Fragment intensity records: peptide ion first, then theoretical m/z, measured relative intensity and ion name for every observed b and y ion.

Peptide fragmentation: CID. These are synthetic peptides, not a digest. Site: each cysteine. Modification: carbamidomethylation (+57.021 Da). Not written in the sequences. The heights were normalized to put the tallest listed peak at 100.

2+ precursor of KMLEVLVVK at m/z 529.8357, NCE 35
246.181	11	y2
260.143	9	b2
345.250	7	y3
373.227	3	b3
400.268	3	y7^2+
407.249	2	b7^2+
456.783	2	b8^2+
458.334	28	y4
465.788	5	y8^2+
502.269	7	b4
557.402	11	y5
601.338	5	b5
686.445	21	y6
714.422	7	b6
799.529	76	y7
813.490	22	b7
912.559	25	b8
930.569	100	y8

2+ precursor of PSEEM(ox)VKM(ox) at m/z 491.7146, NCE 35
166.053	55	y1
185.092	31	b2
294.148	51	y2
314.135	17	b3
393.217	25	y3
399.672	1	y6^2+
409.192	8	b7^2+
443.177	42	b4
540.252	36	y4
590.213	18	b5
669.295	41	y5
689.281	84	b6
798.337	72	y6
817.376	100	b7
885.369	69	y7

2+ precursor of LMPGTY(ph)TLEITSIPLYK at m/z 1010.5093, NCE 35
310.176	1	y2
520.313	17	y4
633.397	2	y5
720.429	4	y6
743.283	1	b6
760.886	1	y12^2+
821.477	8	y7
839.921	52	y14^2+
888.447	100	y15^2+
934.561	4	y8
953.967	3	y16^2+
957.415	3	b8
1063.603	2	y9
1086.458	2	b9
1176.688	1	y10
1199.542	3	b10
1277.735	2	y11
1300.589	2	b11
1500.706	4	b13
1678.834	1	y14

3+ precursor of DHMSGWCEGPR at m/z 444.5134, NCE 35
136.589	2	y2^2+
175.119	5	y1
192.570	2	b3^2+
229.622	3	y4^2+
253.093	2	b2
272.172	9	y2
309.637	36	y5^2+
329.193	57	y3
357.637	52	b6^2+
384.134	2	b3
402.677	6	y6^2+
431.187	4	y7^2+
437.652	36	b7^2+
458.236	100	y4
471.166	15	b4
502.173	42	b8^2+
528.187	13	b5
530.684	17	b9^2+
540.224	2	y9^2+
579.211	2	b10^2+
618.266	39	y5
714.266	27	b6
874.297	4	b7

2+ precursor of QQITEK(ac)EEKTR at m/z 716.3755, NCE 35
257.124	10	b2
276.167	18	y2
370.208	11	b3
404.262	50	y3
416.730	8	y6^2+
471.256	2	b4
481.251	5	y7^2+
514.748	5	b8^2+
531.775	42	y8^2+
533.304	38	y4
588.317	37	y9^2+
600.299	13	b5
629.320	3	b10^2+
652.346	13	y10^2+
662.347	39	y5
770.404	4	b6
832.452	74	y6
899.447	5	b7
961.495	41	y7
1028.490	16	b8
1062.543	100	y8
1156.584	6	b9
1175.627	68	y9
1257.632	7	b10
1303.685	2	y10

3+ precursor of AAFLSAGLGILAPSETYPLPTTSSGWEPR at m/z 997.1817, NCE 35
401.214	4	y3
403.234	2	b4
409.693	1	y7^2+
490.266	2	b5
559.267	11	y10^2+
561.303	4	b6
587.294	5	y4
615.809	2	y11^2+
618.325	3	b7
644.315	3	y5
664.336	18	y12^2+
731.409	11	b8
745.867	11	y13^2+
788.430	8	b9
796.391	4	y14^2+
818.379	7	y7
860.912	4	y15^2+
901.514	20	b10
904.429	7	y16^2+
919.427	8	y8
952.955	100	y17^2+
988.473	27	y18^2+
1014.598	25	b11
1020.474	3	y9
1045.016	37	y19^2+
1085.635	37	b12
1101.557	10	y20^2+
1117.527	29	y10
1130.068	20	y21^2+
1182.688	5	b13
1186.610	2	y22^2+
1215.121	9	y23^2+
1230.611	7	y11
1250.640	5	y24^2+
1269.720	3	b14
1294.156	3	y25^2+
1327.664	38	y12
1350.698	4	y26^2+
1398.763	5	b15
1424.232	2	y27^2+
1459.750	1	y28^2+
1490.727	2	y13
1499.810	5	b16
1662.874	10	b17
1873.011	6	b19

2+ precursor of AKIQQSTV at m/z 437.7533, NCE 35
200.139	45	b2
219.134	18	y2
306.166	47	y3
313.223	11	b3
379.214	53	b7^2+
441.282	8	b4
562.283	16	y5
569.341	84	b5
656.373	24	b6
675.367	68	y6
757.420	100	b7

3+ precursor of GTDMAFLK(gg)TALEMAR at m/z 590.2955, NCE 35
175.119	1	y1
246.156	5	y2
253.623	1	y4^2+
274.103	5	b3
310.165	8	y5^2+
345.684	4	y6^2+
377.197	24	y3
396.208	15	y7^2+
405.144	5	b4
476.181	18	b5
489.739	11	b8^2+
506.239	56	y4
517.277	23	y8^2+
540.263	16	b9^2+
573.819	20	y9^2+
575.782	36	b10^2+
619.323	100	y5
623.249	34	b6
632.324	25	b11^2+
647.353	44	y10^2+
682.871	52	y11^2+
690.360	15	y6
696.845	59	b12^2+
736.333	19	b7
748.392	23	y12^2+
762.365	5	b13^2+
791.408	19	y7
797.884	8	b14^2+
805.905	49	y13^2+
856.429	4	y14^2+
978.471	8	b8
1079.519	2	b9
1150.556	4	b10